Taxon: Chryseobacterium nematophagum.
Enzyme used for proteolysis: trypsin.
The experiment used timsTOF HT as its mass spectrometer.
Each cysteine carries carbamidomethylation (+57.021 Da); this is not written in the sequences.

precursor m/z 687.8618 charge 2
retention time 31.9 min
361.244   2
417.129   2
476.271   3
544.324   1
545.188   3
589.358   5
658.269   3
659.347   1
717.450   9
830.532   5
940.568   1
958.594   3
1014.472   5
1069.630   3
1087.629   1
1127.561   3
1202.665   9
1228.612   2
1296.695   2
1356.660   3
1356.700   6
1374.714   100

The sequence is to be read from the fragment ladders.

The neutral mass is 1373.709 Da for the 2+ precursor at m/z 687.8618.

Stepping through the y ions from the C-terminus, beginning from water plus a proton (19.018):
y ion 361.244: +342.226 = a gap of unknown composition
y ion 476.271: +115.027 = D
y ion 589.358: +113.087 = L/I
y ion 717.450: +128.092 = K
y ion 830.532: +113.082 = L/I
y ion 958.594: +128.062 = Q
y ion 1087.629: +129.035 = E
y ion 1202.665: +115.036 = D
From the final y ion to the full peptide (MH+): 172.05 = a gap (could be D + G, in either order)

The b series is read from the N-terminus and starts from a proton (1.007):
b ion 417.129: +416.122 = a gap of unknown composition
b ion 545.188: +128.059 = Q
b ion 658.269: +113.081 = L/I
b ion 1014.472: +356.203 = a gap of unknown composition
b ion 1127.561: +113.089 = L/I
b ion 1228.612: +101.051 = T
How far from the last b ion to MH+ minus water? 128.09 = K

These singly charged ions give only part of the sequence: [172.05]DEQLKLDLTK. Leu and Ile weigh the same, so both are written L.

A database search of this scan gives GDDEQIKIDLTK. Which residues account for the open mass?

172.05: GD, 172.048 by calculation
Total: 1373.704 Da calculated, 1373.709 Da from the precursor.

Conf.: high
What each peak is:
| m/z | ion |
|---|---|
| 361.244 | y3 |
| 417.129 | b4 |
| 476.271 | y4 |
| 544.324 | y9++ |
| 545.188 | b5 |
| 589.358 | y5 |
| 658.269 | b6 |
| 659.347 | y11++ |
| 717.450 | y6 |
| 830.532 | y7 |
| 958.594 | y8 |
| 1014.472 | b9 |
| 1069.630 | y9-H2O |
| 1087.629 | y9 |
| 1127.561 | b10 |
| 1202.665 | y10 |
| 1228.612 | b11 |
| 1374.714 | precursor |